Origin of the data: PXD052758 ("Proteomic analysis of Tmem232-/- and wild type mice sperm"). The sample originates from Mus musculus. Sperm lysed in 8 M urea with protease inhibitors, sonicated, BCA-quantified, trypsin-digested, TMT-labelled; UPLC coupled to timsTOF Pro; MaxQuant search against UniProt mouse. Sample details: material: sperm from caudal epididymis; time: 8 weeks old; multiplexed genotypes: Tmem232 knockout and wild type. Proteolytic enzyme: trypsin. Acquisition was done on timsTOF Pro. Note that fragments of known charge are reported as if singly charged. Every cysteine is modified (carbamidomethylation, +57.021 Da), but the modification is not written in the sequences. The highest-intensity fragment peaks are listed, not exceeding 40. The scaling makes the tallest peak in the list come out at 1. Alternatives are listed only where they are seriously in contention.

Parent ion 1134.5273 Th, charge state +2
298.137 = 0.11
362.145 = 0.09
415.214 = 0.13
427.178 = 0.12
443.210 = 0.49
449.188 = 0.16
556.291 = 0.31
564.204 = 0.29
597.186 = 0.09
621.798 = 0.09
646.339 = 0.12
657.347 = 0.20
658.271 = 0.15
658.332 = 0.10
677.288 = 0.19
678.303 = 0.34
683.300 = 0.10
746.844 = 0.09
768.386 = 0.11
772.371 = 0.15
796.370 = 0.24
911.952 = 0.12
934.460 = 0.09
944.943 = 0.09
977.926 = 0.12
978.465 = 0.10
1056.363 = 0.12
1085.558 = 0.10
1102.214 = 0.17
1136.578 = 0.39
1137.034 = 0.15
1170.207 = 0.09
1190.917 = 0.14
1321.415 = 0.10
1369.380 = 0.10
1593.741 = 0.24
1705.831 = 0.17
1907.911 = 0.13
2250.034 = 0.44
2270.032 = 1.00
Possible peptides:
1) DVVELTDDTFDKNVLDSEDV (0.90)
Chemical formula: C96H150N22O41 | Monoisotopic mass: 2267.0329 Da | Error: +3.2 ppm | Matched intensity: 33% | Backbone bonds with an ion: 9 of 19 | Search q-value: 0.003 | Neutral mass: 2267.040 Da | Specificity: one end was not made by the enzyme | Order not fixed by the main ion series: D1-V3, D8-N13, S17-V20
Fragment assignments: 449.188 y4, 564.204 y5, 677.288 y6, 977.926 y17(2+), 443.210 b4, 556.291 b5, 657.347 b6, 772.371 b7, 746.844 b13(2+), 796.370 b14(2+), 944.943 b17-H2O(2+), 415.214 a4